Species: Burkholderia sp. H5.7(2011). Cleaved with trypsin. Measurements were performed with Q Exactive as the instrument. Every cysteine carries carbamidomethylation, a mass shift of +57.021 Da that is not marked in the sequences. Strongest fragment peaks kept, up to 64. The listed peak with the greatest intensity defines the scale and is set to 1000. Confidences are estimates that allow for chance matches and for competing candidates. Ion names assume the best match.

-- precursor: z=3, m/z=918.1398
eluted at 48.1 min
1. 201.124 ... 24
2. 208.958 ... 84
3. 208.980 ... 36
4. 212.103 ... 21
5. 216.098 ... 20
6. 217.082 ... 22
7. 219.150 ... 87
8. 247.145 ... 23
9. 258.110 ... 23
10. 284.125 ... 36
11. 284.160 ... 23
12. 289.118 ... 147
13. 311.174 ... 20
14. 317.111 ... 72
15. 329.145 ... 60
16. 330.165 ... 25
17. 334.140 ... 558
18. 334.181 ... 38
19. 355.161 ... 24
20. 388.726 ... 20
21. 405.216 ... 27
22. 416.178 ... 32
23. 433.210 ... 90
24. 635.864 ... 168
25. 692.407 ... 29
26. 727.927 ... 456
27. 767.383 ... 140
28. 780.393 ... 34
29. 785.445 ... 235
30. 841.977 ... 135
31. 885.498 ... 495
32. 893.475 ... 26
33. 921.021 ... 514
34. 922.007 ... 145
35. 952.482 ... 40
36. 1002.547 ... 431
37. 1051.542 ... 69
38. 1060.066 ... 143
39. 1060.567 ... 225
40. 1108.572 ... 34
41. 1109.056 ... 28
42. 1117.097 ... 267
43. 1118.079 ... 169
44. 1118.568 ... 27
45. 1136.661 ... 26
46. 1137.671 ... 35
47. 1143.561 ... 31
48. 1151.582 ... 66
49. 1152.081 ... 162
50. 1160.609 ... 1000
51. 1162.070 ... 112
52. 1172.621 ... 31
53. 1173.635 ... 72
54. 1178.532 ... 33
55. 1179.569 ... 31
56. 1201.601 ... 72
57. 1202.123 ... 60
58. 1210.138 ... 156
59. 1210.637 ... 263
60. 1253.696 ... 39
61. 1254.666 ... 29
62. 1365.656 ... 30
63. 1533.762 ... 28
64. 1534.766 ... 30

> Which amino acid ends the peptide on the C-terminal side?
Arginine, written R.

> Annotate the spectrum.
388.726 y7 2+
635.864 y13 2+
692.407 y14 2+ +L
727.927 y15 2+ +A
785.445 y16 2+ +D
841.977 y17 2+ +L
885.498 y18 2+ +S
921.021 y19 2+ +A
1002.547 y20 2+ +Y
1060.066 y21 2+ +D
1117.097 y22 2+ +N
1160.609 y23 2+ +S
1210.138 y24 2+ +V
334.140 b3 +DAF
433.210 b4 +V
1253.696 y13-NH3
1051.542 y21-NH3 2+
1108.572 y22-NH3 2+
1151.582 y23-H2O 2+
1152.081 y23-NH3 2+
1201.601 y24-NH3 2+
405.216 a4
201.124 int(SL)
219.150 int(FV-CO)
247.145 int(FV)
317.111 int(SND)
416.178 int(VSND)
1060.567 y21 2+ M+1
1210.637 y24 2+ M+1

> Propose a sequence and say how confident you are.
DAFVSNDYASLDALPAGAVVGTSSLRR (almost certain, 99%)

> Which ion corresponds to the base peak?
mz=1160.609; ion=y23 2+; description=the last 23 residues (SNDYASLDALPAGAVVGTSSLRR), charge 2+

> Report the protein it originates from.
Porphobilinogen deaminase (hemC, A0A8I1AW91, Burkholderia cepacia), residues 119 to 145; it is shared, with other genes numbering 1.

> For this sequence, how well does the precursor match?
The theoretical value, m/z 918.1349, yields a relative error of +5.4 ppm.